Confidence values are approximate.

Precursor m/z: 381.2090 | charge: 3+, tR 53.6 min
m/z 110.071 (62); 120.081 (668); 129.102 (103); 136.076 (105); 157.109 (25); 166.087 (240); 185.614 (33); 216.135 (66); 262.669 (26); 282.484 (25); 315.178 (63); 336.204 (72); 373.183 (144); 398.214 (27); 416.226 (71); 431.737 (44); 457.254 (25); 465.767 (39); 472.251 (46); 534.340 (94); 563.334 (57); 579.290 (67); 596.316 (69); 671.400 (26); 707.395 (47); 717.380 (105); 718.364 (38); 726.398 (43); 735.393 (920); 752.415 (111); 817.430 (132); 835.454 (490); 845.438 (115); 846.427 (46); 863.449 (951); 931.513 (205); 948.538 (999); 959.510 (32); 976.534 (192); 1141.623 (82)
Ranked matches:
1) RTGTYRQLF (confidence 99%)
PTMs: none
Chemical formula: C51H80N16O14
Monoisotopic mass: 1140.6040 Da
Precursor error: +1.0 ppm
Neutral mass: 1140.605 Da
Residues the ladder does not order: R1-G3
Assigned peaks:
immonium F: 120.081
immonium Y: 136.076
y1: 166.087
b3: 315.178
b4-H2O: 398.214
b4: 416.226
y4: 563.334
b5: 579.290
a6: 707.395
b6-H2O: 717.380
b6-NH3: 718.364
y5: 726.398
b6: 735.393
a7: 835.454
b7-H2O: 845.438
b7-NH3: 846.427
b7: 863.449
a8: 948.538
b8-NH3: 959.510
b8: 976.534
Probably mixed in: RTDVHIRVF/3 at m/z 381.55, with b3 373.183, b4 472.251, y4 534.340, y5 671.400

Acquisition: The origin of the sample is Homo sapiens. The sample: material: primary tumor tissue (colon); clinical group: colorectal adenocarcinoma; extract: HLA class I peptides (W6/32 immunoprecipitation). Digestion: none; peptides measured without protease treatment. Tandem mass spectra were obtained on Orbitrap Ascend.